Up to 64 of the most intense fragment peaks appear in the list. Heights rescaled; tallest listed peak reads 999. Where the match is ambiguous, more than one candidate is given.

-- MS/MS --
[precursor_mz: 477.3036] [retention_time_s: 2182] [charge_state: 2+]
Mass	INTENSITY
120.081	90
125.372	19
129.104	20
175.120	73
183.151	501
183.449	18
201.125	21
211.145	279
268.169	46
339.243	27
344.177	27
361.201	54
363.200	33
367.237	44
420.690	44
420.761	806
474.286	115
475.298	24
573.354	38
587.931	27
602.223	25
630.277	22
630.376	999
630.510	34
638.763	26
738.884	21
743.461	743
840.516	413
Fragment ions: 630.376 = y5+, 420.761 = y7++, 743.461 = y6+, 183.151 = a2+, 840.516 = y7+, 211.145 = b2+, 474.286 = y3+, 175.120 = y1+, 361.201 = y2+, 268.169 = PLG internal, 367.237 = PLGV internal, 573.354 = y4+, 344.177 = y2-NH3+
Proposed peptide: IPLGVLWR
ID confidence: almost certain
Modified residues: none
Error: +7.1 ppm
Share of listed intensity explained: 90%
Bond coverage: 7 of 7
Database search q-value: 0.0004
Residues whose order the peaks leave open: none

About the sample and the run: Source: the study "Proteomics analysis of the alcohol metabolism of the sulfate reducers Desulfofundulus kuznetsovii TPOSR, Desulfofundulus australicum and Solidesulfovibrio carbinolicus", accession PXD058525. Conditions of this sample: material: cells; genotype: wild type; treatment: electron donor: methanol; dose: 20 mM; medium: sulfate basal medium with cobalt and vitamin B12; time: mid-exponential phase. The proteins underwent trypsin digestion. Spectra from Orbitrap Exploris 480, fragmentation method HCD.